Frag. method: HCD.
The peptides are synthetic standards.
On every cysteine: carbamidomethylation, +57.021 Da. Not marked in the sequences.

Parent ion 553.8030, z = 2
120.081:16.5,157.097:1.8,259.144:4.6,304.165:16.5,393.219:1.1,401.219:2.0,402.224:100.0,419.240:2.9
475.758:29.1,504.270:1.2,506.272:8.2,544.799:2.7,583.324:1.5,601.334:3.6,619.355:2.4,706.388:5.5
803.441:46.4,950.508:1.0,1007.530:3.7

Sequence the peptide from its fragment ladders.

The 2+ precursor at m/z 553.8030 corresponds to a neutral mass of 1105.591 Da.

y series | from C-terminus | start H2O + H+ (19.018):
y 419.240: +400.222 = a gap (residues unknown)
y 506.272: +87.032 = S
y 619.355: +113.083 = L/I
y 706.388: +87.033 = S
y 803.441: +97.053 = P
y 950.508: +147.067 = F
y 1007.530: +57.022 = G
What remains between the final y ion and the whole peptide (MH+)? 99.07 = V

With a proton (1.007) as the starting point, the b ladder from the N-terminus reads:
b 157.097: +156.090 = a gap that fits R, or G + V (order open)
b 304.165: +147.068 = F
b 401.219: +97.054 = P
b 601.334: +200.115 = a gap that fits L/I + S, or T + V (order open)

Combined: VGFPSLS{400.222}. These steps give only the mass of each gap. L is written for L/I.

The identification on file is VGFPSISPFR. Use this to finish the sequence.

400.222 = PFR (calculated 400.222)
Total: 1105.592 Da calculated, 1105.591 Da from the precursor.

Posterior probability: 99%
Fragment annotation:
y7^2	402.224
y7	803.441
y8^2	475.758
immonium F	120.081
b3	304.165
y4	506.272
y6	706.388
y9	1007.530
b6	601.334
y3	419.240
prec-H2O^2	544.799
y5	619.355
b4	401.219
b2	157.097
b6-H2O	583.324
y9^2	504.270
y7-H2O^2	393.219
y8	950.508